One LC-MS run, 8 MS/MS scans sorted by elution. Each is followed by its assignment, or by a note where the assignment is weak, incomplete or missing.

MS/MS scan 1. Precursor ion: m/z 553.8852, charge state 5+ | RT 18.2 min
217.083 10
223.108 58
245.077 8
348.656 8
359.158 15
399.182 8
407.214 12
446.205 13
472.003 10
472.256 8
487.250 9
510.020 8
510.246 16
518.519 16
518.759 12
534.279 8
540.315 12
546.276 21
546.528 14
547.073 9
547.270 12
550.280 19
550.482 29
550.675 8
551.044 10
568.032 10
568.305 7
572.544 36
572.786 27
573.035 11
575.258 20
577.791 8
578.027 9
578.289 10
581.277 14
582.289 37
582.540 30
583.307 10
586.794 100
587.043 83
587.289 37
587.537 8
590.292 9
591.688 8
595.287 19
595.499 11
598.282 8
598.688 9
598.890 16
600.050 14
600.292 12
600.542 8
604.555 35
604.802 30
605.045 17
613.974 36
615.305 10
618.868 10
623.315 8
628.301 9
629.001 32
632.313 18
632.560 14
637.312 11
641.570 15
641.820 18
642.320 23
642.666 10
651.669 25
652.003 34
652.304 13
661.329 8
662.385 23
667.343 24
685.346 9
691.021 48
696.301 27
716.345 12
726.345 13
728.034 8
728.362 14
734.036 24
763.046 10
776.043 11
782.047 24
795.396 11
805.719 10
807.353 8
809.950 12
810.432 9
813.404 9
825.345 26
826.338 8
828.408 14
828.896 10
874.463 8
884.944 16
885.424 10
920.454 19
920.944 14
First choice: AIKEEEEEKGKPRGEEIPTQKPDQ, 0.90
Mods: none | Formula: C117H193N33O44 | Calculated mass: 2764.3879 Da | Precursor error: +0.6 ppm | Order taken from the database: A1-E16, P22-Q24
What each peak is: 245.077 [y2-NH3], 359.158 [y3], 407.214 [y7^2], 487.250 [y4], 550.280 [precursor-H2O^5], 550.482 [precursor-NH3^5], 598.282 [y5-NH3], 613.974 [b16^3], 615.305 [y5], 651.669 [b17^3], 652.003 [b17^3 13C], 716.345 [y6], 795.396 [y7-H2O], 813.404 [y7], 920.454 [b16^2]

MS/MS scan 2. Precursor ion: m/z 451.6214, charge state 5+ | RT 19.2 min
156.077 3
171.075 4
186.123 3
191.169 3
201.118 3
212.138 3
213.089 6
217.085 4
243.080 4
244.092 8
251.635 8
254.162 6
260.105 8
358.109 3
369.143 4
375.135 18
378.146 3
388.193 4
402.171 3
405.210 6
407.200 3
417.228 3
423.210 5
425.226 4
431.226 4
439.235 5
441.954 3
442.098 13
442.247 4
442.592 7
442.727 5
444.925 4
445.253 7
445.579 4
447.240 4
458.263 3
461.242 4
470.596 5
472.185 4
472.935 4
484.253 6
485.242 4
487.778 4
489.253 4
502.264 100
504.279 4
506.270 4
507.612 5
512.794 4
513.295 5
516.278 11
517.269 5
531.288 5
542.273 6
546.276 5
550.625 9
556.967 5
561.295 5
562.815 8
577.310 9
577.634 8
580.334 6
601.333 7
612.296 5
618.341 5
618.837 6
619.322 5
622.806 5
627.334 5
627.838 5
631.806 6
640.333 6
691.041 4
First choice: MQDPDEEHLKKSSQVPRTE, 0.99
Mods: none | Formula: C93H152N28O35S | Calculated mass: 2253.0696 Da | Precursor error: +0.5 ppm | Order taken from the database: M1-Q2, D5-E7, H8-L9, K11-Q14, R17-E19
What each peak is: 213.089 [internal DP], 243.080 [b2-NH3], 244.092 [internal QD], 251.635 [y4^2], 254.162 [internal PR], 260.105 [b2], 358.109 [b3-NH3], 375.135 [b3], 405.210 [y3], 431.226 [internal KSSQ], 470.596 [y12^3], 472.185 [b4], 484.253 [y4-H2O], 485.242 [y4-NH3], 502.264 [y4], 516.278 [y9^2], 580.334 [y10^2], 601.333 [y5], 627.334 [y16^3]

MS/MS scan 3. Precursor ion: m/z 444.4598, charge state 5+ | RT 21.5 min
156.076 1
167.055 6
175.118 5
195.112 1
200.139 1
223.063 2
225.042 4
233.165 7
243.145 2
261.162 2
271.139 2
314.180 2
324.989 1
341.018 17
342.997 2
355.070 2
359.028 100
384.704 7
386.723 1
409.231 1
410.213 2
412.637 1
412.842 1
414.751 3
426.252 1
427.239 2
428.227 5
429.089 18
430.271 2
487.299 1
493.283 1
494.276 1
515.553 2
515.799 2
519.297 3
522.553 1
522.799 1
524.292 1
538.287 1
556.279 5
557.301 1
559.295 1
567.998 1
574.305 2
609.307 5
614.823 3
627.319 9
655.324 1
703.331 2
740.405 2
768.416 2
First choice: (-17.03)-QYRKQIGKQDYKKTKPIL, 0.60; else anything else, 0.40
What each peak is: 410.213 [b10^3], 487.299 [y8-NH3^2], 493.283 [b8^2], 557.301 [b9^2], 559.295 [b4], 614.823 [b10^2]

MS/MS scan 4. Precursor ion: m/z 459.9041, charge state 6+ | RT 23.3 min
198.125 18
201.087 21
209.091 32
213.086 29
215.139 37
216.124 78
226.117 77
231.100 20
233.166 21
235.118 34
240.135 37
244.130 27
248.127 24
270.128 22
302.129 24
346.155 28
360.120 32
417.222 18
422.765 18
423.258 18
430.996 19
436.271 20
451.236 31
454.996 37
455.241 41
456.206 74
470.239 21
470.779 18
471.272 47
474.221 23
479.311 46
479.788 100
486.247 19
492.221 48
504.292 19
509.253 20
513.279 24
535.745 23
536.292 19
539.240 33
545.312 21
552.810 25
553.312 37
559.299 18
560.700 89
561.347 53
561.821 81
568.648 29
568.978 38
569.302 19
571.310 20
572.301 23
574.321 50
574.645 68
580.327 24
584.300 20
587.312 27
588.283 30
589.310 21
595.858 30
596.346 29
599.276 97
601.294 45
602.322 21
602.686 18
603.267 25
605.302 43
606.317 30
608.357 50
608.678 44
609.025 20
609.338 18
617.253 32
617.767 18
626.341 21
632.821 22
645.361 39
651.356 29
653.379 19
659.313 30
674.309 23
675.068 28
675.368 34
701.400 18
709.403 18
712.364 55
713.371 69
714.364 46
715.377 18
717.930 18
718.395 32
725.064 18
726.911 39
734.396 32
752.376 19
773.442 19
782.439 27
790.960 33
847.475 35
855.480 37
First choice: (+42.01)-SDKPDM(+15.99)AEIEKFDKSKLKKTETQ, 0.98
Mods: acetylation on the N-terminus and oxidation on M6 | Formula: C118H196N30O43S | Calculated mass: 2753.3793 Da | Precursor error: +0.6 ppm | Order taken from the database: S1-A7, K14-K16, K19-E21, T22-Q23
What each peak is: 231.100 [y2-NH3], 248.127 [y2], 479.788 [y8-NH3^2], 595.858 [y10^2], 606.317 [y5], 608.357 [y15^3], 651.356 [y16^3], 653.379 [y11^2], 718.395 [y12-NH3^2], 726.911 [y12^2], 734.396 [y6], 782.439 [y13-NH3^2], 790.960 [y13^2], 847.475 [y7], 855.480 [y14^2]

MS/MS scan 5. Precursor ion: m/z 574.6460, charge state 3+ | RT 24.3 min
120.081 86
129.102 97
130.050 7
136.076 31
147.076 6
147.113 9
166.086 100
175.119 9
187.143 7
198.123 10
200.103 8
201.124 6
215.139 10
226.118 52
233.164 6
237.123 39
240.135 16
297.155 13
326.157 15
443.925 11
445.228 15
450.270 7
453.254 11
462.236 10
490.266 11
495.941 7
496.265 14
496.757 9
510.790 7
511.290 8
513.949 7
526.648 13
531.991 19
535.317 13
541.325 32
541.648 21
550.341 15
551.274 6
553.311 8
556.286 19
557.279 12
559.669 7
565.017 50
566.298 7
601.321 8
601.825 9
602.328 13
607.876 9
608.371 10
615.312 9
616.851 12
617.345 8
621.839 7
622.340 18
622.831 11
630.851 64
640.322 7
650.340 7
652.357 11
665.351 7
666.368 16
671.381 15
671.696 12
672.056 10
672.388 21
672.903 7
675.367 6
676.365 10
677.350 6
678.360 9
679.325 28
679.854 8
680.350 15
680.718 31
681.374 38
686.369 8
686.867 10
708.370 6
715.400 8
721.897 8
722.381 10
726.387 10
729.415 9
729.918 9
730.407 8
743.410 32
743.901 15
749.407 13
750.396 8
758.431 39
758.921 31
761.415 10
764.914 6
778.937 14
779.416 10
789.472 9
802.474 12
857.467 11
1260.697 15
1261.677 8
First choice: KEKNKDKEFIPQAF, 0.90
Mods: none | Formula: C79H124N20O23 | Calculated mass: 1720.9148 Da | Precursor error: +0.8 ppm | Order taken from the database: K1-D6, K7-E8, F9-I10, P11-Q12
What each peak is: 120.081 [imm F], 166.086 [y1], 237.123 [y2], 240.135 [b2-H2O], 297.155 [internal PQA], 462.236 [y4], 490.266 [y8^2], 621.839 [b10-H2O^2], 622.340 [b10-NH3^2], 630.851 [b10^2], 722.381 [y6], 726.387 [b6-NH3], 743.410 [b6], 778.937 [b13^2], 1260.697 [b10]

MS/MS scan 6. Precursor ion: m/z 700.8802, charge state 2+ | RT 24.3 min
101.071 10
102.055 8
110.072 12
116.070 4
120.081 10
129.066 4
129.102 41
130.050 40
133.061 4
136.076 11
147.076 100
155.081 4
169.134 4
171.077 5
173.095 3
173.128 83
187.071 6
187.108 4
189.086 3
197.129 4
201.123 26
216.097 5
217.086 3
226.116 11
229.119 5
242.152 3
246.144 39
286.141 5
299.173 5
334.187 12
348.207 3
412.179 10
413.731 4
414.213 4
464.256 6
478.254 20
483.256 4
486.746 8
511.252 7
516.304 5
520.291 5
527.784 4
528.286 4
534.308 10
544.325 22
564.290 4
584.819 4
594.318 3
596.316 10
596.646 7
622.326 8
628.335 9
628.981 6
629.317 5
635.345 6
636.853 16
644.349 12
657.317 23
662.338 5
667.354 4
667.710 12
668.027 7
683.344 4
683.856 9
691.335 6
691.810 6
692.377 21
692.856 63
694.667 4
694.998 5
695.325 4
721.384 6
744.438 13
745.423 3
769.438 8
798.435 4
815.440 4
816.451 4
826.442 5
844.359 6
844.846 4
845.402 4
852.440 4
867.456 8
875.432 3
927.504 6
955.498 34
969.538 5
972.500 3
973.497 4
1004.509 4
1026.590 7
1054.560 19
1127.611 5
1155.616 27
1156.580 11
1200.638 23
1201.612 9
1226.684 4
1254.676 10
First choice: TVPVHPLPQGEVQ, 0.99
Mods: none | Formula: C63H101N17O19 | Calculated mass: 1399.7460 Da | Precursor error: -0.1 ppm | Order taken from the database: T1-V2, P3-V4, P6-L7, P8-Q9, G10-E11
What each peak is: 101.071 [imm Q], 102.055 [imm E], 110.072 [imm H], 129.066 [y1-H2O], 130.050 [y1-NH3], 147.076 [y1], 169.134 [internal VP-CO], 173.128 [a2], 187.071 [internal GE], 197.129 [internal VP], 201.123 [b2], 229.119 [y2-NH3], 246.144 [y2], 286.141 [internal GEV], 334.187 [internal PVH], 412.179 [internal PQGE], 511.252 [internal PQGEV], 534.308 [b5], 544.325 [internal PVHPL], 657.317 [y6], 744.438 [b7], 867.456 [y8], 969.538 [b9], 1004.509 [y9], 1155.616 [b11], 1200.638 [y11], 1226.684 [a12], 1254.676 [b12]

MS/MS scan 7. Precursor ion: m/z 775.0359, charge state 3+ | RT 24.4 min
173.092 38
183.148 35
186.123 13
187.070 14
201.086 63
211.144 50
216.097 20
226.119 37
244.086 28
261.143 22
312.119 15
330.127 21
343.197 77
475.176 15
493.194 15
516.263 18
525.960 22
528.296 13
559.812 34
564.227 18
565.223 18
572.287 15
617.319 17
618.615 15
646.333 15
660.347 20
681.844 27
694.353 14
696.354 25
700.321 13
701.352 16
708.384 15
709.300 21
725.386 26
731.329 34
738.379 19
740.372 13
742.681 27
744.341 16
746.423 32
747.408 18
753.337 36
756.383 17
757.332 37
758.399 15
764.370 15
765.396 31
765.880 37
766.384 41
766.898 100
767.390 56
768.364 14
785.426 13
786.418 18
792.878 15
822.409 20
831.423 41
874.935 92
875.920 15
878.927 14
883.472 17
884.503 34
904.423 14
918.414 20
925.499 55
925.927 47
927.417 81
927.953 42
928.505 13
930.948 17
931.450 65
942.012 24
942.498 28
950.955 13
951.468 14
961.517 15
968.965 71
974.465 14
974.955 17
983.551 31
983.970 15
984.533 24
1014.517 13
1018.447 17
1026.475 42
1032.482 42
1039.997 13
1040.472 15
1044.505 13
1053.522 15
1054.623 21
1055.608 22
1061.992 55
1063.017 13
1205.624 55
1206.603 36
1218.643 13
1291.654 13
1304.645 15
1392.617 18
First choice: AEADSTSEGLEDAVHSRGARPPA, 0.90
Mods: none | Formula: C94H151N31O38 | Calculated mass: 2322.0836 Da | Precursor error: +1.0 ppm | Order taken from the database: A1-E2, S5-T6, A13-A23
What each peak is: 173.092 [a2], 201.086 [b2], 559.812 [y11^2], 617.319 [y12^2], 681.844 [y13^2], 738.379 [y14^2], 758.399 [y15-NH3^2], 766.898 [y15^2], 822.409 [y16-H2O^2], 831.423 [y16^2], 874.935 [y17^2], 968.965 [y19^2], 1026.475 [y20^2], 1061.992 [y21^2]

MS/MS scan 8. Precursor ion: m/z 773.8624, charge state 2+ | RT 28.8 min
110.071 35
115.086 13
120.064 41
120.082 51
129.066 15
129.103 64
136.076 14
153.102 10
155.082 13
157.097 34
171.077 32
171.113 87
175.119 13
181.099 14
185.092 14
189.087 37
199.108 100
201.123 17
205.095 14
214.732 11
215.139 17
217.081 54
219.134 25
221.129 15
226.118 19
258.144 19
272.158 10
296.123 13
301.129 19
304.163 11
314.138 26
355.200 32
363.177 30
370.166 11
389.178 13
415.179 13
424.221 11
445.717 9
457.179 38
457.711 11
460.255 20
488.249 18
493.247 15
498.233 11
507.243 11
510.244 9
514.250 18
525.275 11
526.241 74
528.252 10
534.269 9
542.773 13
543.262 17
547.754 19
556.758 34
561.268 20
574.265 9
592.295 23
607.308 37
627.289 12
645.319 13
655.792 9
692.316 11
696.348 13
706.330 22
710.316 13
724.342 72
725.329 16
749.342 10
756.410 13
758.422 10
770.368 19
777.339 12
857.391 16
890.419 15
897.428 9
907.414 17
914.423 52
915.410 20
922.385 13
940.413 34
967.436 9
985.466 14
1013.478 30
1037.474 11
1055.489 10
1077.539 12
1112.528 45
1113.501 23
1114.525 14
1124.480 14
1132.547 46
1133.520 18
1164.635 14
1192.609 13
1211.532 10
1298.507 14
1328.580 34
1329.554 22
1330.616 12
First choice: TDPTPQHYPSFGVT, 0.99
Mods: none | Formula: C70H99N17O23 | Calculated mass: 1545.7100 Da | Precursor error: +0.2 ppm | Order taken from the database: T1-D2, P5-Q6, F11-G12
What each peak is: 110.071 [imm H], 120.064 [y1], 120.082 [imm F], 136.076 [imm Y], 189.087 [a2], 201.123 [y2-H2O], 217.081 [b2], 219.134 [y2], 258.144 [y3-H2O], 296.123 [b3-H2O], 304.163 [internal FGV], 314.138 [b3], 363.177 [internal PQH], 389.178 [b7^2], 415.179 [b4], 488.249 [internal PSFGV], 526.241 [internal PQHY], 607.308 [y6], 627.289 [b11-H2O^2], 655.792 [b12-H2O^2], 724.342 [internal PTPQHY], 770.368 [y7], 777.339 [b7], 907.414 [y8], 940.413 [b8], 1037.474 [b9], 1114.525 [y10-H2O], 1124.480 [b10], 1132.547 [y10], 1328.580 [b12]

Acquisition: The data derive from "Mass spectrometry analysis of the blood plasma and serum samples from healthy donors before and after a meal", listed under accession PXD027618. Derived from Homo sapiens. Healthy donors gave serum before a meal and 3, 5, 7 and 9 h after a meal to follow how microbiota-derived (non-human) peptides in the bloodstream change over time after food intake. Serum peptidomes were searched against a combined human and human-microbiota protein database. Sample details: material: blood serum; clinical group: healthy; extract: endogenous peptides (below 10 kDa ultrafiltrate, C18 desalted). Protease digestion: not performed. Acquired on Q Exactive HF.